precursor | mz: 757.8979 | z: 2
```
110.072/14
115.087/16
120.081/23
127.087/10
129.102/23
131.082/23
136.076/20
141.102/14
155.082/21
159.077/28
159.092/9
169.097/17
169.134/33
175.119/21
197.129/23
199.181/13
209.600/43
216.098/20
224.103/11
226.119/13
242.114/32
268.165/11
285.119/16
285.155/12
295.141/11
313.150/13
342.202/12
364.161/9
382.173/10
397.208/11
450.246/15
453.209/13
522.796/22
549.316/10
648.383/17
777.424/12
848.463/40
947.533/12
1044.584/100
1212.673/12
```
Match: SASGPAPVAEVVFQR, confident
Elemental formula: C67H107N19O21; Error: -5.0 ppm; Bond coverage: 10 of 14; Neutral mass: 1513.781 Da
Fragment assignments: {"120.081": "imm F", "127.087": "GP-CO internal", "131.082": "a2", "141.102": "PA-CO internal", "155.082": "GP internal", "159.077": "b2", "169.097": "PA internal", "169.134": "PV-CO internal", "175.119": "y1", "197.129": "PV internal", "216.098": "ASG internal", "224.103": "SGP-H2O internal", "226.119": "GPA internal", "242.114": "SGP internal", "268.165": "APV internal", "285.119": "b4-H2O", "313.150": "ASGP internal", "382.173": "b5-H2O", "397.208": "PVAE internal", "450.246": "y3", "453.209": "b6-H2O", "522.796": "y9 2+", "549.316": "y4", "648.383": "y5", "777.424": "y6", "848.463": "y7", "947.533": "y8", "1044.584": "y9", "1212.673": "y11"}

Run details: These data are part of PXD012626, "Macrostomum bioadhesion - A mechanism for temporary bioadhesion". Organism of origin: Macrostomum lignano. Sample details: strain: DV1. Protease: trypsin. The instrument was Q Exactive, and the fragmentation method was HCD.